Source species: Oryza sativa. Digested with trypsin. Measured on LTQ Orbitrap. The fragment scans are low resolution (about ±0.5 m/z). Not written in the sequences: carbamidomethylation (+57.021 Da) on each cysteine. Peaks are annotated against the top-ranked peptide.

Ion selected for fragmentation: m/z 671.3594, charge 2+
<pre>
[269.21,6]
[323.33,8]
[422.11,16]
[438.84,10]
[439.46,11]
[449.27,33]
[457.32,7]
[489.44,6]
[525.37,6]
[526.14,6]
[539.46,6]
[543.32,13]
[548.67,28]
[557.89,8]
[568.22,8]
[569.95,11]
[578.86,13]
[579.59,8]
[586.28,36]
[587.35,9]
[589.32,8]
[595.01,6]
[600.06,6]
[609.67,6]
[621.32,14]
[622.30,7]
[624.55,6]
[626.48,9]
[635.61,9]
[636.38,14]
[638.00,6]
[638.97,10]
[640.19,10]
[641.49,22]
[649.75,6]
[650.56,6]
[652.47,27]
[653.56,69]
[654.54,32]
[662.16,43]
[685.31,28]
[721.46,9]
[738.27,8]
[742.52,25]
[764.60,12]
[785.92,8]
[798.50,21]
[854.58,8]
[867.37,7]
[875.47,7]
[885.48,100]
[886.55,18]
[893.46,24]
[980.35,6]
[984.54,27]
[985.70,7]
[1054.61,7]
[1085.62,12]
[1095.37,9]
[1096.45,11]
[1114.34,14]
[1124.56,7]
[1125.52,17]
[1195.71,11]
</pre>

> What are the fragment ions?
* 449.27 = y4
* 457.32 = b5
* 543.32 = y10(2+)
* 568.22 = y5-H2O
* 569.95 = y11-H2O(2+)
* 578.86 = y11(2+)
* 586.28 = y5
* 587.35 = y5 13C
* 662.16 = parent-H2O(2+)
* 685.31 = y6
* 798.50 = y7
* 867.37 = y8-H2O
* 875.47 = b9-H2O
* 885.48 = y8
* 886.55 = y8 13C
* 893.46 = b9
* 984.54 = y9
* 985.70 = y9 13C
* 1085.62 = y10
* 1195.71 = b12

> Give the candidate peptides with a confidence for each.
1. ANATVSIVHSNTK, probability 0.99

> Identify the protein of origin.
Os02g0120900 protein (Os02g0120900, A0A0N7KEK9), residues 261 to 273 (not unique: other genes encoding it, 1).

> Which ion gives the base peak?
That's y8 at m/z 885.48, in other words the last 8 residues (SIVHSNTK), charge 1+.

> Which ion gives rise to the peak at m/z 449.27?
The ion at m/z 449.27 is y4, corresponding to the last 4 residues (SNTK), charge 1+.

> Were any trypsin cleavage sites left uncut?
It has none.